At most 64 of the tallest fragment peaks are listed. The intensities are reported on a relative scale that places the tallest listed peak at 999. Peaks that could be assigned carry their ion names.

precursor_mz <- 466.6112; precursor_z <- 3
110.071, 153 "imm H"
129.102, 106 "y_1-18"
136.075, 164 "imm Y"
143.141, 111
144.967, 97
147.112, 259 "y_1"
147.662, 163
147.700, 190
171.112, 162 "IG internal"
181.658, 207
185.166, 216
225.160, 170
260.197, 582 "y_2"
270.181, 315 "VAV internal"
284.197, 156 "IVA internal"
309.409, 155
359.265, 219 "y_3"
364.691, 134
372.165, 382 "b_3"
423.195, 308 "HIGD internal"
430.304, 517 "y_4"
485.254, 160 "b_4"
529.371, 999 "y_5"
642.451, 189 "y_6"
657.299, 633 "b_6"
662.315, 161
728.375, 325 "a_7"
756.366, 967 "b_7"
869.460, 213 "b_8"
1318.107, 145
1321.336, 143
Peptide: YAHIGDVIVAVIK, high, 99%
Modifications: none
Formula: C66H108N16O17
Calculated mass: 1396.8078 Da
Explained intensity: 78%
Bonds covered: 9 of 12
From protein: Large ribosomal subunit protein uL14c (rpl14, P56792)
Protein positions: 32-44
Organism: Arabidopsis thaliana
Order taken from the database: Y1-H3, G5-D6

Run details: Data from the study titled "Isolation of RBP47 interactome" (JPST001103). The sample was sourced from Arabidopsis thaliana. Sample details: material: leaf; extract: anti-GFP immunoprecipitate, on-bead tryptic digest. Enzymatic digestion was performed using trypsin. The instrument in this experiment was LTQ Orbitrap.